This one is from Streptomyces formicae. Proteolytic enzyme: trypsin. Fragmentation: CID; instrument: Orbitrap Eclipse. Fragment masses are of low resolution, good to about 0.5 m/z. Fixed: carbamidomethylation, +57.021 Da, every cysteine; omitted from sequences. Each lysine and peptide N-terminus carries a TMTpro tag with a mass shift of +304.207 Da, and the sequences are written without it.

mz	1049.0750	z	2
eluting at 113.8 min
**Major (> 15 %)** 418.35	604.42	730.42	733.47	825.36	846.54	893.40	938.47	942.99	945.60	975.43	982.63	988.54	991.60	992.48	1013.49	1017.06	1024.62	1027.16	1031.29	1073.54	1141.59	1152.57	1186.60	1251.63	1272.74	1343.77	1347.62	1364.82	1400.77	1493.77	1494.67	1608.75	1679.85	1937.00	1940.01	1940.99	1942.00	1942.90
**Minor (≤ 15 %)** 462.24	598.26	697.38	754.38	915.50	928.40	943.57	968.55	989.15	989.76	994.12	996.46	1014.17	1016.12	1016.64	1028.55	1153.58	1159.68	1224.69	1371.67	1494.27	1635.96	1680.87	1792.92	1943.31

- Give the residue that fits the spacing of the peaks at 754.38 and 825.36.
  The step is 70.98; alanine (A) has residue mass 71.04 and matches it.

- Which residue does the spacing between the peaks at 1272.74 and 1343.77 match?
  The separation is 71.03, consistent with alanine (A) at residue mass 71.04.

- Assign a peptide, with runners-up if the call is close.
  LADELVTLLAYEATRD - 0.99

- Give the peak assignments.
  [(418.35, "b1"), (462.24, "y4"), (604.42, "b3"), (733.47, "b4"), (754.38, "y6"), (825.36, "y7"), (846.54, "b5"), (938.47, "y8"), (945.60, "b6"), (982.63, "b15^2+"), (1028.55, "b7-H2O"), (1141.59, "b8-H2O"), (1152.57, "y10"), (1153.58, "y10 isotope"), (1159.68, "b8"), (1251.63, "y11"), (1272.74, "b9"), (1343.77, "b10"), (1364.82, "y12"), (1493.77, "y13"), (1608.75, "y14"), (1635.96, "b12"), (1679.85, "y15"), (1680.87, "y15 isotope")]

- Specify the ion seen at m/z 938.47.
  The ion y8 accounts for m/z 938.47: the last 8 residues (LAYEATRD), charge 1+.